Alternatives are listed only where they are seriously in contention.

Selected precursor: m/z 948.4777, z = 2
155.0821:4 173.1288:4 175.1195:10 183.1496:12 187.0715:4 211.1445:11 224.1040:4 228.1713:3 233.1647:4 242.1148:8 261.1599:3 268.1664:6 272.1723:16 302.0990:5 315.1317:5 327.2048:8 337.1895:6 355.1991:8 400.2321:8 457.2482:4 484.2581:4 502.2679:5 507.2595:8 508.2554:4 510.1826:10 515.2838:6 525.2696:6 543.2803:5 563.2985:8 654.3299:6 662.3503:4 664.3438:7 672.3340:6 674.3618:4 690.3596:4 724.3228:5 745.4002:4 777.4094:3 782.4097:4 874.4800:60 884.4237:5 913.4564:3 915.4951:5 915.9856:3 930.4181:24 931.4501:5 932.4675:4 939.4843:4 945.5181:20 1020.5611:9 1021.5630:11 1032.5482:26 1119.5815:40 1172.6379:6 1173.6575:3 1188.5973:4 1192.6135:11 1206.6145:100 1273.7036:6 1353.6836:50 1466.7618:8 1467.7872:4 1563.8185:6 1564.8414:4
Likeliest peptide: STSGPLFSSSAPLTYQPR
Match probability: 0.99
Mods: none | Calculated mass: 1894.9425 Da | Error: -0.9 ppm | Intensity explained: 70% | Measured neutral mass: 1894.941 Da
Interpreted peaks:
- y1, 175.1195
- y2, 272.1723
- y3, 400.2321
- y4, 563.2985
- y5, 664.3438
- y7, 874.4800
- y8, 945.5181
- y9, 1032.5482
- y10, 1119.5815
- y11, 1206.6145
- y12, 1353.6836
- y13, 1466.7618
- y14, 1563.8185
- y14^2, 782.4097
- b6, 543.2803
- y11-H2O, 1188.5973
- b4-H2O, 315.1317
- b6-H2O, 525.2696
- b7-H2O, 672.3340
- a6, 515.2838
- precursor-H2O^2, 939.4843
- internal GP, 155.0821
- internal PL-CO, 183.1496
- internal PL, 211.1445
- internal SGP-H2O, 224.1040
- internal LF-CO, 233.1647
- internal SGP, 242.1148
- internal LF, 261.1599
- internal GPL, 268.1664
- internal SGPL, 355.1991

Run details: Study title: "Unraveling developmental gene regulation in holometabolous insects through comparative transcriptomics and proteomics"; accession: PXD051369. The specimen is from Bombyx mori. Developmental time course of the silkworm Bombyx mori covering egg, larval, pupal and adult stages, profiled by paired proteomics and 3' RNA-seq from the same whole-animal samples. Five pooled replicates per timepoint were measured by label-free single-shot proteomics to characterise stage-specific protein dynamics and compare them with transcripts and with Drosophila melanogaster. Experimental condition: material: whole animal; time: pupa, day 3 post-pupation; stage: pupa. Proteins were cut into peptides with trypsin. The instrument was Orbitrap Exploris 480, and the fragmentation method was HCD.